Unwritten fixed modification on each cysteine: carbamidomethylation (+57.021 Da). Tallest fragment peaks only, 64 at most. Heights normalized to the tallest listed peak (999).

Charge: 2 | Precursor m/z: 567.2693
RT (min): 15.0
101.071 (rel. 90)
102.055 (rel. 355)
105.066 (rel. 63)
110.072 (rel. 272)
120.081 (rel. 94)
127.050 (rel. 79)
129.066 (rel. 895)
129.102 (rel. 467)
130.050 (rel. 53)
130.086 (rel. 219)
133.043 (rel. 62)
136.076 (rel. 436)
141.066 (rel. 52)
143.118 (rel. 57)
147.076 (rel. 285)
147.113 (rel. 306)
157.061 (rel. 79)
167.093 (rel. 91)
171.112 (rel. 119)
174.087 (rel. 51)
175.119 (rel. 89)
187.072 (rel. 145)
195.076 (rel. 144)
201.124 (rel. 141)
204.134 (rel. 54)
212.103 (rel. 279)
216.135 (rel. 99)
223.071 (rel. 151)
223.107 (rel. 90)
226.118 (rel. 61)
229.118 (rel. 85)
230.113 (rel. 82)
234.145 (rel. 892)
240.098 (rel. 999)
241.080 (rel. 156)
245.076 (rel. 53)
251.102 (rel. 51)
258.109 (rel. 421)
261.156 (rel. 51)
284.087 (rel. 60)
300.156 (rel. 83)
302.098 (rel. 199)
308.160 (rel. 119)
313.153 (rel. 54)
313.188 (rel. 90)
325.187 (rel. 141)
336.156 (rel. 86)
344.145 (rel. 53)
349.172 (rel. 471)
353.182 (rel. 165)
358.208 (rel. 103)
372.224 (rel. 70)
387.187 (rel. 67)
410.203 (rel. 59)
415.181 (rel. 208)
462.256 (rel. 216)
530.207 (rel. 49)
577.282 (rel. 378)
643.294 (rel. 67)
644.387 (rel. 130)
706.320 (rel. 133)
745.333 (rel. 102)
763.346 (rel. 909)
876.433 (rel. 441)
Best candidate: EQLGEDIDSK
Confidence: very strong, 99%
Calculated monoisotopic mass: 1132.5248 Da; Backbone bonds with an ion: 8 of 9; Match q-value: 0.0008; Source protein: Nucleolar RNA helicase 2 (PAL_GLEAN10020553, L5KDF5); Organism: Pteropus alecto
Fragment matches: immonium Q at 101.071, a1 at 102.055, y1-18 at 129.102, y1-17 at 130.086, internal LG-28 at 143.118, y1 at 147.113, internal LG at 171.112, internal GE at 187.072, internal DI-28 at 201.124, y2-18 at 216.135, internal DI at 229.118, a2 at 230.113, y2 at 234.145, b2-18 at 240.098, b2-17 at 241.080, internal ED at 245.076, b2 at 258.109, internal GED-18 at 284.087, internal LGE at 300.156, internal GED at 302.098, internal DID at 344.145, y3 at 349.172, b3-18 at 353.182, b4-18 at 410.203, internal LGED at 415.181, y4 at 462.256, y5 at 577.282, y6 at 706.320, y7-18 at 745.333, y7 at 763.346, y8 at 876.433

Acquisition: The specimen is from Pteropus alecto. Sample details: strain: PaKi (bat kidney cell line); material: cell lysate immunoprecipitate; treatment: Sindbis virus (SINV-GFP) infection; dose: MOI 0.5; time: 24 h post infection; extract: J2 anti-dsRNA antibody pull-down. The proteins were cleaved with trypsin. Instrument: Q Exactive HF (fragmentation by HCD).